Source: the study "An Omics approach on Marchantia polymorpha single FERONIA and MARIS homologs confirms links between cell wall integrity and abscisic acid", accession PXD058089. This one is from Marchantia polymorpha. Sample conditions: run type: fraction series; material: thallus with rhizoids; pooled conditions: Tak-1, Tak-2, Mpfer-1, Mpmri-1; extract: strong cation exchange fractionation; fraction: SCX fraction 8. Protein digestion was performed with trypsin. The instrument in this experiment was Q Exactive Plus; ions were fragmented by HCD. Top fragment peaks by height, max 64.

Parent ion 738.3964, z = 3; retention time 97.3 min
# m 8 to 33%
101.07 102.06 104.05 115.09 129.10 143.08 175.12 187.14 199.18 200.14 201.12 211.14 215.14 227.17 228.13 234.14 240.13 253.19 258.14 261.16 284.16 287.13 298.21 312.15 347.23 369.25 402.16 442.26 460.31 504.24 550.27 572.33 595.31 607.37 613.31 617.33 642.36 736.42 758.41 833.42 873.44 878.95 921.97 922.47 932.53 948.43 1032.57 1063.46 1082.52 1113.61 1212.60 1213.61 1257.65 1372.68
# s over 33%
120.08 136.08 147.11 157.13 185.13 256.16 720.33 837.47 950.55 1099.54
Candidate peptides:
* ALISGITGQDGSYLTEFLLSK: almost certain
PTMs: none; Molecular formula: C100H161N23O33; Calculated monoisotopic mass: 2212.1627 Da; Measured neutral mass: 2212.167 Da
Peaks accounted for:
y(1) +K: 147.11
y(2) +S: 234.14
y(3) +L: 347.23
y(4) +L: 460.31
y(5) +F: 607.37
y(6) +E: 736.42
y(7) +T: 837.47
y(8) +L: 950.55
y(9) +Y: 1113.61
y(11) +GS: 1257.65
y(12) +D: 1372.68
b(2) +AL: 185.13
b(3) +I: 298.21
b(5) +SG: 442.26
y(1)-H2O: 129.10
y(8)-H2O: 932.53
b(12)-H2O: 1082.52
a(2): 157.13
internal IT-CO: 187.14
internal LI-CO: 199.18
internal IS: 201.12
internal IT: 215.14
internal LI: 227.17
internal ISG-H2O: 240.13
internal ISG: 258.14
internal FL: 261.16
internal TGQ: 287.13
internal TGQD: 402.16
Q immonium: 101.07
E immonium: 102.06
F immonium: 120.08
Y immonium: 136.08